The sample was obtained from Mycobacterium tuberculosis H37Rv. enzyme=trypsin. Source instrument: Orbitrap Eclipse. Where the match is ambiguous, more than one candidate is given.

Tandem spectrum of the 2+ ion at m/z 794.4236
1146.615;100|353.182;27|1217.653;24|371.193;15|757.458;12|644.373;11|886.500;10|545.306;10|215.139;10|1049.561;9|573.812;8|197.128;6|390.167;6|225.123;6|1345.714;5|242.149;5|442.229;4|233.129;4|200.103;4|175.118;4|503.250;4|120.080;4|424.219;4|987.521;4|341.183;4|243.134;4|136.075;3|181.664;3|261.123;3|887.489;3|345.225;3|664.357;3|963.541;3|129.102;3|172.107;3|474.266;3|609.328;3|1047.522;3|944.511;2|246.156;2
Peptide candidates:
* ELQAPYELVAEVAR: near certain
Calculated mass: 1586.8304 Da; Matched intensity: 90%; Cleavages seen: 12 of 13; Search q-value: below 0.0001; Organism: Mycobacterium tuberculosis
Explained peaks: 1146.615 (y10) | 353.182 (b3-H2O) | 1217.653 (y11) | 371.193 (b3) | 757.458 (y7) | 644.373 (y6) | 886.500 (y8) | 545.306 (y5) | 215.139 (a2) | 1049.561 (y9) | 573.812 (y10^2) | 390.167 (internal PYE) | 225.123 (b2-H2O) | 1345.714 (y12) | 242.149 (internal LQ) | 442.229 (b4) | 233.129 (internal PY-CO) | 200.103 (internal QA) | 175.118 (y1) | 503.250 (internal PYEL) | 424.219 (b4-H2O) | 243.134 (b2) | 136.075 (Y immonium) | 261.123 (internal PY) | 345.225 (y3) | 664.357 (y12-H2O^2) | 172.107 (internal QA-CO) | 474.266 (y4) | 609.328 (y11^2) | 246.156 (y2)